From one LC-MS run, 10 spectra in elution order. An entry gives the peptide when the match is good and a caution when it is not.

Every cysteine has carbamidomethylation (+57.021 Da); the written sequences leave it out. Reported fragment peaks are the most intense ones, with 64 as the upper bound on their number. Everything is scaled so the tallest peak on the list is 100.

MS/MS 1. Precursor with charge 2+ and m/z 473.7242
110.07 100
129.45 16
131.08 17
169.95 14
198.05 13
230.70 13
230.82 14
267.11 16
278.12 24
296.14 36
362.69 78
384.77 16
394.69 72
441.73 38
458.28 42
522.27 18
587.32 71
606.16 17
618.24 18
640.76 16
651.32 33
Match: SAHELSM[Oxidation]R (strong)
Calculated monoisotopic mass: 945.4338 Da
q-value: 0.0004
Order not fixed by the main ion series: S1-A2, L5-R8
Ion assignments:
* 110.07 = immonium H
* 131.08 = a2
* 267.11 = HE internal
* 278.12 = b3-H2O
* 296.14 = b3
* 362.69 = y6-CH4SO²⁺
* 394.69 = y6²⁺
* 458.28 = y4-CH4SO
* 522.27 = y4
* 587.32 = y5-CH4SO
* 651.32 = y5

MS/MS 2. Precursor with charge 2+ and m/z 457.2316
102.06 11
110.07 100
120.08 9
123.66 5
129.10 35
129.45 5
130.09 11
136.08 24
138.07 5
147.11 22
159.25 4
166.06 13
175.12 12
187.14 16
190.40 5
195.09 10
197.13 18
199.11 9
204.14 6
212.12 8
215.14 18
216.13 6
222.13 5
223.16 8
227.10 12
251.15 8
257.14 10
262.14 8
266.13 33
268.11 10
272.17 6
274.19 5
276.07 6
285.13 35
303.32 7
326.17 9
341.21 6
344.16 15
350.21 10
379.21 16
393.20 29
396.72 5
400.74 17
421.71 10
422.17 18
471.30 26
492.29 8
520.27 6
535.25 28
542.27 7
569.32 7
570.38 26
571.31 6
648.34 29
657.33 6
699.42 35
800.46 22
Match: AGHLLCDK (very strong)
Calculated monoisotopic mass: 912.4487 Da
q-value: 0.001
Order not fixed by the main ion series: none
Ion assignments:
* 110.07 = immonium H
* 129.10 = y1-H2O
* 130.09 = y1-NH3
* 147.11 = y1
* 262.14 = y2
* 266.13 = b3
* 379.21 = b4
* 393.20 = y6²⁺
* 421.71 = y7²⁺
* 422.17 = y3
* 492.29 = b5
* 535.25 = y4
* 648.34 = y5

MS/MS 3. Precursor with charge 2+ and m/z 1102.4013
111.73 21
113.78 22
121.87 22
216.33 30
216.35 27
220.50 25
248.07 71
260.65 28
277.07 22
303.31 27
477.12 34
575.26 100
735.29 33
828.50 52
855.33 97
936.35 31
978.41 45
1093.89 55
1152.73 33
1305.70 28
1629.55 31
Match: SCSCPTGCNSDDKCPCGNK (strong)
Calculated monoisotopic mass: 2202.7857 Da
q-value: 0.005
Order not fixed by the main ion series: S1-C2, S3-C4, P5-D11, D12-K13, P15-K19
Ion assignments:
* 248.07 = b2
* 477.12 = b4-H2O
* 575.26 = y5
* 735.29 = y6
* 855.33 = y15²⁺
* 978.41 = y8
* 1093.89 = prec-NH3²⁺
* 1629.55 = b14

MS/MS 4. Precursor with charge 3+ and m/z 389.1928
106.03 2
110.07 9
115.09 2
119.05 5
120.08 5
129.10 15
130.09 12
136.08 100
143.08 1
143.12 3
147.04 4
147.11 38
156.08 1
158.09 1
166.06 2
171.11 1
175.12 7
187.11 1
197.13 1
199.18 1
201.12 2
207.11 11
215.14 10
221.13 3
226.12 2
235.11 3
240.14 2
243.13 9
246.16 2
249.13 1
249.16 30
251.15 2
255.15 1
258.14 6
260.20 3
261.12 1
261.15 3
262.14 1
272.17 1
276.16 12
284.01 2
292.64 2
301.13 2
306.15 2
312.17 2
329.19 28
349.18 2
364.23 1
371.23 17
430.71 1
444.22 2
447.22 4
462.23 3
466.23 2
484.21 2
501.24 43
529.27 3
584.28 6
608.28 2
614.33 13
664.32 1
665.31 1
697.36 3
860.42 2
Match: YAAYLHGENK (very strong)
Calculated monoisotopic mass: 1164.5564 Da
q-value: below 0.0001
Order not fixed by the main ion series: Y1-A2, G7-E8
Ion assignments:
* 110.07 = immonium H
* 115.09 = AA-CO internal
* 129.10 = y1-H2O
* 130.09 = y1-NH3
* 136.08 = immonium Y
* 143.08 = AA internal
* 147.11 = y1
* 207.11 = a2
* 235.11 = b2
* 251.15 = LH internal
* 261.15 = y2
* 292.64 = y5²⁺
* 306.15 = b3
* 349.18 = y6²⁺
* 430.71 = y7²⁺
* 447.22 = y4
* 466.23 = y8²⁺
* 584.28 = y5
* 697.36 = y6
* 860.42 = y7

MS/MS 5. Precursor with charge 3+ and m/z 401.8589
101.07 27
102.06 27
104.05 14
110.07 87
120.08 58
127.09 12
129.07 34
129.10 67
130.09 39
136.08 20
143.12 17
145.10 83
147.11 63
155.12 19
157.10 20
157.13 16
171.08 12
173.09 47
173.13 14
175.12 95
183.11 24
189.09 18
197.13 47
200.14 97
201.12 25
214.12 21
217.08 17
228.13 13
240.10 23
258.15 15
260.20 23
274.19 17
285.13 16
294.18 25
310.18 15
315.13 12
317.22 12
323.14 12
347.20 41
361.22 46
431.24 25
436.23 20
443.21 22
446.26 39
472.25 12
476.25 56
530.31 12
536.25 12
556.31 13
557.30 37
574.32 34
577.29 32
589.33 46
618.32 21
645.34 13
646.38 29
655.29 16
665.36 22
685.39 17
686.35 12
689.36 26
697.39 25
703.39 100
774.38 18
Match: TAEQEDVHFK (very strong)
Calculated monoisotopic mass: 1202.5568 Da
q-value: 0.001
Order not fixed by the main ion series: T1-A2, E3-Q4
Ion assignments:
* 101.07 = immonium Q
* 102.06 = immonium E
* 110.07 = immonium H
* 120.08 = immonium F
* 129.10 = y1-H2O
* 130.09 = y1-NH3
* 145.10 = a2
* 147.11 = y1
* 173.09 = b2
* 294.18 = y2
* 431.24 = y3
* 443.21 = y7-NH3²⁺
* 530.31 = y4
* 645.34 = y5
* 774.38 = y6

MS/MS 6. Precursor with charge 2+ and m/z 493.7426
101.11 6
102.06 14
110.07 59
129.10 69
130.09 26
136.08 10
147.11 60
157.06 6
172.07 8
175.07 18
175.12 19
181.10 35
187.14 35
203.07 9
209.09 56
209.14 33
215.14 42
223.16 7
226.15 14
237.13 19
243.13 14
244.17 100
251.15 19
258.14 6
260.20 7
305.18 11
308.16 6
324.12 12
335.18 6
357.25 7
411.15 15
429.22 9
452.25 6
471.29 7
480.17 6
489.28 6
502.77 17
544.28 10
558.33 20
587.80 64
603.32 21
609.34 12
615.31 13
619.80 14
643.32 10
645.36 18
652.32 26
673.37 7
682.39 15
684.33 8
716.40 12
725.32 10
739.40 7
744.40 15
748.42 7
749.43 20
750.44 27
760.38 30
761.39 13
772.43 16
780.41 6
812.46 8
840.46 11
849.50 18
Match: EPDSSNLPK (very strong)
Calculated monoisotopic mass: 985.4716 Da
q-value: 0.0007
Order not fixed by the main ion series: none
Ion assignments:
* 101.11 = immonium K
* 102.06 = a1
* 129.10 = y1-H2O
* 130.09 = y1-NH3
* 147.11 = y1
* 209.09 = b2-H2O
* 226.15 = y2-H2O
* 244.17 = y2
* 324.12 = b3-H2O
* 357.25 = y3
* 411.15 = b4-H2O
* 429.22 = y8²⁺
* 471.29 = y4
* 558.33 = y5
* 645.36 = y6
* 725.32 = b7-H2O
* 760.38 = y7

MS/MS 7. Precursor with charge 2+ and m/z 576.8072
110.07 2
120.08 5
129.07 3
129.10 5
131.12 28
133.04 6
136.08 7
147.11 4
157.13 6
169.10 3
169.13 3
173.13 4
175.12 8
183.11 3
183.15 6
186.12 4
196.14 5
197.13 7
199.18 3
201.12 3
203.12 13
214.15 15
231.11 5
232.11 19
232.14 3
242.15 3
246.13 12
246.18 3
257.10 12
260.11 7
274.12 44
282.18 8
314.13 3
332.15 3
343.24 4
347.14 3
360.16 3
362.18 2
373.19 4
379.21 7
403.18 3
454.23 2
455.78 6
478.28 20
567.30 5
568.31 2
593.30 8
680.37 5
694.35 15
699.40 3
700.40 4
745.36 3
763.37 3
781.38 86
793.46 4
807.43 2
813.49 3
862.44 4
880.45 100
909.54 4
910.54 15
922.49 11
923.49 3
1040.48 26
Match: MVEILTQYR (strong)
Calculated monoisotopic mass: 1151.6009 Da
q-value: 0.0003
Order not fixed by the main ion series: M1-V2, T6-Y8
Ion assignments:
* 136.08 = immonium Y
* 175.12 = y1
* 203.12 = a2
* 231.11 = b2
* 360.16 = b3
* 567.30 = y4
* 568.31 = b5-H2O
* 680.37 = y5
* 793.46 = y6
* 922.49 = y7

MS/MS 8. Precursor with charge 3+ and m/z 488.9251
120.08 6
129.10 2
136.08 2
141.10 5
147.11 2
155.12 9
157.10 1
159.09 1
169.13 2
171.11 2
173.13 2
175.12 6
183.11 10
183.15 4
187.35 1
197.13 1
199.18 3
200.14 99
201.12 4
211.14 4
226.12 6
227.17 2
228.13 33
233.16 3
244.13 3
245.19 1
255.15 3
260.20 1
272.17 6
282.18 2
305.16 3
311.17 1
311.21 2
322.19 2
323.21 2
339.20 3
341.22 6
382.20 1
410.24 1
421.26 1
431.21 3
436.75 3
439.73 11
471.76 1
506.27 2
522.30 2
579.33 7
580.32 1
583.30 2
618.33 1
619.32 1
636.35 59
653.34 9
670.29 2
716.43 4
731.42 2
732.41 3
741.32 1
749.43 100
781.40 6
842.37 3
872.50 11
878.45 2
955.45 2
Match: WIPLLTAHENDR (strong)
Calculated monoisotopic mass: 1463.7521 Da
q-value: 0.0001
Order not fixed by the main ion series: W1-I2, P3-L4, H8-D11
Ion assignments:
* 159.09 = immonium W
* 175.12 = y1
* 272.17 = a2
* 583.30 = y10²⁺
* 670.29 = y5
* 741.32 = y6
* 842.37 = y7
* 955.45 = y8

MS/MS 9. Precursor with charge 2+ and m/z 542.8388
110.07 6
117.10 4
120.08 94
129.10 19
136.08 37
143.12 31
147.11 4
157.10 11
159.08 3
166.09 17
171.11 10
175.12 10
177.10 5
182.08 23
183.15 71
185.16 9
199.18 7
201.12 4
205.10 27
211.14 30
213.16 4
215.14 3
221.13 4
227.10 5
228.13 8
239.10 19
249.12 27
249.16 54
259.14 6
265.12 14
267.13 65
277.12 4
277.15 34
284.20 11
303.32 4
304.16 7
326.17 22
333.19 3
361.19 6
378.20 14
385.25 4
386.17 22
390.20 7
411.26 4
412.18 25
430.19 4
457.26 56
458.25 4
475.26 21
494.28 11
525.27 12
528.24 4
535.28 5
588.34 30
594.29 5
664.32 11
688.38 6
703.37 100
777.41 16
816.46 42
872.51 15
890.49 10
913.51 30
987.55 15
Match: VLSTSLVPIR (weak)
Ion assignments:
* 175.12 = y1
* 185.16 = a2
* 213.16 = b2
* 385.25 = y3
* 872.51 = y8

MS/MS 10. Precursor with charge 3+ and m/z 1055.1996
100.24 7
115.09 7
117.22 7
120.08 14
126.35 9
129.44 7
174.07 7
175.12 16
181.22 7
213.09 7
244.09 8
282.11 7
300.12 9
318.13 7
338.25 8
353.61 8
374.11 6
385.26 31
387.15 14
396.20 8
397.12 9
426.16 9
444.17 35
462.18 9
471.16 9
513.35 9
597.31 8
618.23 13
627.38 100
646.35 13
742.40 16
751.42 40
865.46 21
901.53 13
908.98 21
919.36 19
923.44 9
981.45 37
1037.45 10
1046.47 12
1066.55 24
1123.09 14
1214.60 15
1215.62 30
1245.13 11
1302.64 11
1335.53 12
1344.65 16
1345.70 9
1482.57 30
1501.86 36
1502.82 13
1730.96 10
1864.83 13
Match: [Acetyl]-TSSSGVDNEISLDSPMPIFNESSTLKPIR (strong)
Calculated monoisotopic mass: 3162.5391 Da
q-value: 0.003
Order not fixed by the main ion series: T1-S3, S4-G5, V6-E9, S11-D13, P15-M16, P17-I18, F19-E21, S22-L25, P27-I28
Ion assignments:
* 120.08 = immonium F
* 175.12 = y1
* 213.09 = b2-H2O
* 244.09 = NE internal
* 300.12 = b3-H2O
* 318.13 = b3
* 385.26 = y3
* 387.15 = b4-H2O
* 444.17 = b5-H2O
* 462.18 = b5
* 513.35 = y4
* 646.35 = y11²⁺
* 742.40 = y13-H2O²⁺
* 751.42 = y13²⁺
* 865.46 = y15²⁺
* 901.53 = y8
* 908.98 = y16²⁺
* 919.36 = b9
* 1066.55 = y19²⁺
* 1123.09 = y20²⁺

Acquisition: Proteolytic enzyme: trypsin. Ion dissociation was performed by HCD.